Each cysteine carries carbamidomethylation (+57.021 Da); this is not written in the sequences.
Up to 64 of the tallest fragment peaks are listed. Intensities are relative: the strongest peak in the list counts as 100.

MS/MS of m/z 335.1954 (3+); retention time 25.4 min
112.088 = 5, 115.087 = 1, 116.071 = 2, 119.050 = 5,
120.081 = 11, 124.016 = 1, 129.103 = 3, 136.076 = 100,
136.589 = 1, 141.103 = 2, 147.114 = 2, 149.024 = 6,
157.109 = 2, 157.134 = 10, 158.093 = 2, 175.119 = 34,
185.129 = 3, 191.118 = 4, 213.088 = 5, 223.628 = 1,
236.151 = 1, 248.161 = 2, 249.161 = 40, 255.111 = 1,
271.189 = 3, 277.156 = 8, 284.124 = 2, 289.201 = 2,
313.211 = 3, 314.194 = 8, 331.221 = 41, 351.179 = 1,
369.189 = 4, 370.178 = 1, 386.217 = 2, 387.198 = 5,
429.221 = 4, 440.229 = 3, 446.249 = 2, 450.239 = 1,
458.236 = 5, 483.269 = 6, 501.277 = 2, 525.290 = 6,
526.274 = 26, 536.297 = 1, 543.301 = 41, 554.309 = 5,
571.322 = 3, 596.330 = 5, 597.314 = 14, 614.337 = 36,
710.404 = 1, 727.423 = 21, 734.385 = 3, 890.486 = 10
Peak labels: y1 (175.119), y2 (331.221), y3 (446.249), y3++ (223.628), y4 (543.301), y5 (614.337), y6 (727.423), y7 (890.486), b2 (277.156), y1-H2O (157.109), y1-NH3 (158.093), y2-H2O (313.211), y2-NH3 (314.194), y3-NH3 (429.221), y4-H2O (525.290), y4-NH3 (526.274), y5-H2O (596.330), y5-NH3 (597.314), a2 (249.161), internal IA-CO (157.134), internal IA (185.129), internal PD (213.088), internal APD (284.124), internal PDR (369.189), internal APDR (440.229), imm(R-NH3) (112.088), imm(Y) (136.076)
Candidates:
* LYIAPDRR 99%
PTMs: none; Formula: C45H74N14O12; Monoisotopic mass: 1002.5611 Da; Intensity explained: 84%; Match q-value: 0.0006

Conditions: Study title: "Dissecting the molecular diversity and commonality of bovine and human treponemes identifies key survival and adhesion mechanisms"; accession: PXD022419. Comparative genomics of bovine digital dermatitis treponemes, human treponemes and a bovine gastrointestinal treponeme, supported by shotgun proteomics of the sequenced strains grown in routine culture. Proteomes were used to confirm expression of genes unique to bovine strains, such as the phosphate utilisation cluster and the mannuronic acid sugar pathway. Experimental condition: organism: Treponema sp. T19; material: cell pellet. Proteolysis: trypsin. Run on Q Exactive.